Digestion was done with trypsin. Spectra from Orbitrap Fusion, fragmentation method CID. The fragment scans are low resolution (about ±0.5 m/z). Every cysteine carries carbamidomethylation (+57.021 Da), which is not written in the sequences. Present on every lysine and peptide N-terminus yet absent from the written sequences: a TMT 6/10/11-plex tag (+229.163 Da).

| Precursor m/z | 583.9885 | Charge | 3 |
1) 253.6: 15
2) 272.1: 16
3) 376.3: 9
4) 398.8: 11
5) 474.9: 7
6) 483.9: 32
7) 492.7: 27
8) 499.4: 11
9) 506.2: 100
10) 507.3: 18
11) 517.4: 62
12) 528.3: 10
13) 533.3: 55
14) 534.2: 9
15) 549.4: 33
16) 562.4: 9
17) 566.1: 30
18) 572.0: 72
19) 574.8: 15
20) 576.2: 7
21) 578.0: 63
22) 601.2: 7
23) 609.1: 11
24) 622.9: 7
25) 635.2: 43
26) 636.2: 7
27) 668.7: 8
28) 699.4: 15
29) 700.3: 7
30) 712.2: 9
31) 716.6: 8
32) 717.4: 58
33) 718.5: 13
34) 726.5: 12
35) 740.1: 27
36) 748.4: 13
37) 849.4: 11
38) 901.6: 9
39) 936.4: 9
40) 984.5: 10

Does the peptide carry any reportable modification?
No, nothing to report.

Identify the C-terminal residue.
Arginine, written R.

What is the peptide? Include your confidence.
FGVPSPSTLEPHPR 99%

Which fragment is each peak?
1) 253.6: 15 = y4^2
2) 272.1: 16 = y2
3) 376.3: 9 = unknown
4) 398.8: 11 = unknown
5) 474.9: 7 = unknown
6) 483.9: 32 = unknown
7) 492.7: 27 = b8-H2O^2
8) 499.4: 11 = unknown
9) 506.2: 100 = y4
10) 507.3: 18 = y4 iso1
11) 517.4: 62 = y9^2
12) 528.3: 10 = unknown
13) 533.3: 55 = b3
14) 534.2: 9 = b3 iso1
15) 549.4: 33 = b9-H2O^2
16) 562.4: 9 = unknown
17) 566.1: 30 = unknown
18) 572.0: 72 = unknown
19) 574.8: 15 = unknown
20) 576.2: 7 = unknown
21) 578.0: 63 = parent-H2O^3
22) 601.2: 7 = unknown
23) 609.1: 11 = y11^2
24) 622.9: 7 = b10^2
25) 635.2: 43 = y5
26) 636.2: 7 = y5 iso1
27) 668.7: 8 = unknown
28) 699.4: 15 = b5-H2O
29) 700.3: 7 = b5-H2O iso1
30) 712.2: 9 = unknown
31) 716.6: 8 = unknown
32) 717.4: 58 = b5
33) 718.5: 13 = b5 iso1
34) 726.5: 12 = unknown
35) 740.1: 27 = b12^2
36) 748.4: 13 = y6
37) 849.4: 11 = y7
38) 901.6: 9 = b7
39) 936.4: 9 = y8
40) 984.5: 10 = b8-H2O

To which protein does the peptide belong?
Putative tenascin-XA (TNXA, Q16473), residues 177 to 190 (shared; other genes: 1).

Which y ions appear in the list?
y2, y4, y5, y6, y7, y8, y9 and y11.

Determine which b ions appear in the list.
b3, b5, b7, b10 and b12.